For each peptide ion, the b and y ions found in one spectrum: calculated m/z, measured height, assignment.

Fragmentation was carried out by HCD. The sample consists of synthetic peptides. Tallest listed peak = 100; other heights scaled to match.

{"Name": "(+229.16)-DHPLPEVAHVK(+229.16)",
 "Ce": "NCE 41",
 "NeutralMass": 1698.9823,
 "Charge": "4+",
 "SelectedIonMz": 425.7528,
 "masses": [241.632, 290.158, 306.705, 342.224, 345.197, 346.700, 376.276, 391.758, 409.222, 456.279, 459.748, 475.344, 482.256, 504.806, 579.309, 612.403, 683.440, 692.393, 782.509, 911.551],
 "heights": [8, 5, 17, 6, 69, 4, 61, 3, 1, 3, 3, 58, 100, 4, 4, 21, 13, 10, 3, 1],
 "assignment": ["b2++", "b3++", "y3++", "y4++", "b1", "b4++", "y1", "y5++", "b9+++", "y6++", "b6++", "y2", "b2", "y7++", "b3", "y3", "y4", "b4", "y5", "y6"]}

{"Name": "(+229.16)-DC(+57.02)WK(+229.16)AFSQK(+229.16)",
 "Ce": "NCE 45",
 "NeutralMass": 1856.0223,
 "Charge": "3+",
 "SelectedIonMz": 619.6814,
 "masses": [345.197, 376.276, 504.334, 505.228, 524.786, 560.305, 583.869, 591.366, 633.839, 676.908, 691.307, 738.435, 741.384, 756.924, 809.472, 1048.565, 1119.602, 1166.730, 1266.671],
 "heights": [100, 68, 30, 75, 29, 15, 4, 57, 8, 3, 41, 43, 4, 5, 51, 7, 5, 2, 3],
 "assignment": ["b1", "y1", "y2", "b2", "b4++", "b5++", "y6++", "y3", "b6++", "y7++", "b3", "y4", "b8++", "y8++", "y5", "b4", "b5", "y6", "b6"]}

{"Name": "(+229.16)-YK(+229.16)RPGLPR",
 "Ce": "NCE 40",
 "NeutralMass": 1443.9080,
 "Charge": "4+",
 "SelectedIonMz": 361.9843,
 "masses": [136.589, 175.119, 270.169, 272.172, 302.869, 335.220, 348.219, 351.568, 354.227, 375.749, 385.256, 391.922, 393.234, 442.277, 502.326, 530.837, 539.330],
 "heights": [4, 81, 10, 72, 6, 2, 3, 3, 18, 31, 13, 2, 22, 53, 2, 7, 100],
 "assignment": ["y2++", "y1", "y5++", "y2", "b3+++", "b4+++", "y6++", "y7+++", "b5+++", "b2++", "y3", "b6+++", "b1", "y4", "b4++", "b5++", "y5"]}

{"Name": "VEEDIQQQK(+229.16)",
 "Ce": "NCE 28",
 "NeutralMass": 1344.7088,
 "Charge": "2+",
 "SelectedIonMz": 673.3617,
 "masses": [229.118, 358.161, 376.276, 437.271, 473.188, 504.334, 559.306, 586.272, 623.827, 632.393, 714.330, 760.451, 842.389, 873.536, 988.562],
 "heights": [35, 26, 59, 10, 46, 65, 13, 34, 22, 89, 19, 100, 11, 19, 19],
 "assignment": ["b2", "b3", "y1", "y5++", "b4", "y2", "y7++", "b5", "y8++", "y3", "b6", "y4", "b7", "y5", "y6"]}

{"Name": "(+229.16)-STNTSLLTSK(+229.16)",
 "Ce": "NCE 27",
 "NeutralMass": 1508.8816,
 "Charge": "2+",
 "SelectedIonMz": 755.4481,
 "masses": [317.202, 376.276, 418.250, 463.308, 532.293, 564.355, 633.341, 677.440, 720.373, 790.524, 833.457, 877.556, 946.541, 978.603, 1047.588, 1092.646, 1134.620, 1193.694],
 "heights": [61, 69, 34, 74, 37, 100, 45, 74, 47, 29, 59, 39, 44, 20, 27, 21, 11, 19],
 "assignment": ["b1", "y1", "b2", "y2", "b3", "y3", "b4", "y4", "b5", "y5", "b6", "y6", "b7", "y7", "b8", "y8", "b9", "y9"]}